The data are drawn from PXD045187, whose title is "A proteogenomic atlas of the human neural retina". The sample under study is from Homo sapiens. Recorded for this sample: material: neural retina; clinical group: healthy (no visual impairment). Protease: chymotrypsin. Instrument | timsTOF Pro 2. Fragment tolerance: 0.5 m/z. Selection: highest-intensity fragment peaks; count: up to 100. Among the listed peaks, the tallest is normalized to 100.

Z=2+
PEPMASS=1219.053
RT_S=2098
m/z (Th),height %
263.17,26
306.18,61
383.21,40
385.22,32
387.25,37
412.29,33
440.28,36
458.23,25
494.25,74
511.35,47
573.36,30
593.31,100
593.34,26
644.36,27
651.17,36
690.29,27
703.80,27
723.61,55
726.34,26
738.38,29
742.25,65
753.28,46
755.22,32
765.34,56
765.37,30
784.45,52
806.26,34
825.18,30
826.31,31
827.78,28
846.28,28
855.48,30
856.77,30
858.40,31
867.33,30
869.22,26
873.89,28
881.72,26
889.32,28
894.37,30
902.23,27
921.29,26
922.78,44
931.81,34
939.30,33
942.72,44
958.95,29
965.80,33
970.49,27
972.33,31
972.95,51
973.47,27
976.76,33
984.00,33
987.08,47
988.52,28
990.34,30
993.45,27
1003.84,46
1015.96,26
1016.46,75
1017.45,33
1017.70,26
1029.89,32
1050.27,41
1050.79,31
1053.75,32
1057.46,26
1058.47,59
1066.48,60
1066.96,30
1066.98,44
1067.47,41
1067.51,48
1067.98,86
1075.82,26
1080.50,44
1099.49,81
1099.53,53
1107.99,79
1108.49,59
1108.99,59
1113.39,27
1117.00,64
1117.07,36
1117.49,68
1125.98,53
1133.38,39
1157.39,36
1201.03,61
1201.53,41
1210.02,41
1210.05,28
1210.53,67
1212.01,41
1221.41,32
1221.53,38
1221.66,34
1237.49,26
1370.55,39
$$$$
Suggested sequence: VSKPVSWADETDDLEGDVSTTW (confidence 0.99)
Modifications: none
Formula: C106H157N25O41
Backbone bonds with an ion: 14 of 21
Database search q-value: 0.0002
Protein: Eukaryotic translation initiation factor 4B (EIF4B, P23588)
Location: 34-55
Protein's organism: Homo sapiens
Residues the ladder does not order: V1-S2, K3-P4, S6-W7, D12-L14, G16-D17, T21-W22
Annotation: 306.18 = y2; 412.29 = b4; 494.25 = y4; 511.35 = b5; 593.31 = y5; 690.29 = y6-H2O; 765.34 = y7; 784.45 = b7; 855.48 = b8; 894.37 = y8; 970.49 = b9; 1015.96 = b19++; 1099.49 = b10; 1125.98 = y20++; 1210.02 = p-H2O++; 1237.49 = y11